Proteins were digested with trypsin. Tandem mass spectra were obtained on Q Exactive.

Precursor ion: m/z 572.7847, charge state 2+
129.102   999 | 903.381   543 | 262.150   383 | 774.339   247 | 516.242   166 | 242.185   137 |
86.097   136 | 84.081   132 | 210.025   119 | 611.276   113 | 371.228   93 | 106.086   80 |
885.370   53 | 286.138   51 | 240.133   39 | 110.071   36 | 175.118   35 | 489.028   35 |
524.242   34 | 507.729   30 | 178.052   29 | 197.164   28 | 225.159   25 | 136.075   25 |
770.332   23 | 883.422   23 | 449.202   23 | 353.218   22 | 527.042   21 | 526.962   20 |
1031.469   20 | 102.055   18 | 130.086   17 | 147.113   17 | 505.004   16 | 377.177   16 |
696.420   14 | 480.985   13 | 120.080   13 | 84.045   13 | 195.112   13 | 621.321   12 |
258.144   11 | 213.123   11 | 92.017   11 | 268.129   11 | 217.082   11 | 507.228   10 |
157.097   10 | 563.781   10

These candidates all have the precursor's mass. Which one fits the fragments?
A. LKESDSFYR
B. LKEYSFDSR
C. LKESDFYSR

Best fit: B

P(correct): 99%
Annotation: 175.118: y1 +R, 262.150: y2 +S, 377.177: y3 +D, 524.242: y4 +F, 611.276: y5 +S, 774.339: y6 +Y, 903.381: y7 +E, 1031.469: y8 +K, 516.242: y8(2+), 242.185: b2 +LK, 371.228: b3 +E, 621.321: b5 +YS, 883.422: b7 +FD, 885.370: y7-H2O, 507.729: y8-NH3(2+), 225.159: b2-NH3, 353.218: b3-H2O, 563.781: prec-H2O(2+), 240.133: int(KE-H2O), 258.144: int(KE), 84.045: immonium E-H2O, 84.081: immonium K-NH3, 86.097: immonium L/I, 102.055: immonium E, 120.080: immonium F, 136.075: immonium Y